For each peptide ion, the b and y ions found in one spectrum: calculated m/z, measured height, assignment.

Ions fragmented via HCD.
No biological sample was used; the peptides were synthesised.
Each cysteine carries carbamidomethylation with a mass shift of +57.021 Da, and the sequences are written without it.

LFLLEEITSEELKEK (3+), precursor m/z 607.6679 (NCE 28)
147.113 | 1.6 y1
261.160 | 29.0 b2
276.155 | 1.8 y2
374.244 | 7.7 b3
404.250 | 2.0 y3
482.253 | 1.9 y8++
487.328 | 0.5 b4
517.334 | 1.6 y4
538.795 | 1.6 y9++
603.317 | 7.0 y10++
646.377 | 2.4 y5
667.838 | 23.3 y11++
724.380 | 39.3 y12++
745.413 | 1.7 b6
775.420 | 2.3 y6
780.922 | 100.0 y13++
854.456 | 29.4 y14++
862.452 | 7.5 y7
963.499 | 14.6 y8
1076.583 | 5.3 y9
1205.626 | 5.3 y10
1334.669 | 5.4 y11
1447.753 | 1.1 y12

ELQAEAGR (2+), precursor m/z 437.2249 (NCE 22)
175.119 | 10.4 y1
232.140 | 21.6 y2
243.134 | 11.2 b2
303.178 | 43.9 y3
316.162 | 28.1 y6++
371.193 | 8.7 b3
432.220 | 57.6 y4
442.230 | 2.5 b4
503.257 | 100.0 y5
631.316 | 49.6 y6

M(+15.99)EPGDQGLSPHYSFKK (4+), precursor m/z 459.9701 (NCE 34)
147.113 | 99.6 y1
275.208 | 21.4 y2
277.085 | 61.0 b2
374.138 | 8.0 b3
405.219 | 100.0 y6++
422.276 | 5.3 y3
431.159 | 36.9 b4
453.745 | 86.5 y7++
497.261 | 59.1 y8++
509.308 | 24.3 y4
546.186 | 33.7 b5
553.803 | 5.7 y9++
582.314 | 27.4 y10++
672.372 | 53.2 y5
731.266 | 11.9 b7
809.430 | 29.6 y6
906.483 | 30.9 y7
993.515 | 9.7 y8

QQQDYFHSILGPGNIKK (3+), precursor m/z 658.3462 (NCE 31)
147.113 | 27.1 y1
257.124 | 14.7 b2
275.208 | 19.8 y2
328.708 | 19.9 y6++
357.219 | 13.7 y7++
388.292 | 5.7 y3
413.761 | 4.5 y8++
500.210 | 18.2 b4
559.356 | 3.7 y5
582.348 | 19.7 y11++
655.883 | 13.6 y12++
656.409 | 46.1 y6
713.430 | 100.0 y7
737.414 | 19.1 y13++
794.928 | 16.1 y14++
826.515 | 75.8 y8
858.957 | 19.9 y15++
939.599 | 18.8 y9
1026.631 | 34.7 y10
1163.690 | 4.2 y11

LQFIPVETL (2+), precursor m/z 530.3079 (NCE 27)
132.102 | 42.5 y1
233.150 | 97.1 y2
242.150 | 84.3 b2
389.218 | 100.0 b3
502.302 | 47.5 b4
558.313 | 62.4 y5

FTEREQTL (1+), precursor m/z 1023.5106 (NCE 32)
132.102 | 19.0 y1
233.150 | 12.9 y2
249.123 | 38.1 b2
534.267 | 95.9 b4
646.352 | 100.0 y5
663.310 | 80.2 b5
775.394 | 24.1 y6
791.368 | 45.0 b6
876.442 | 20.1 y7
892.416 | 91.2 b7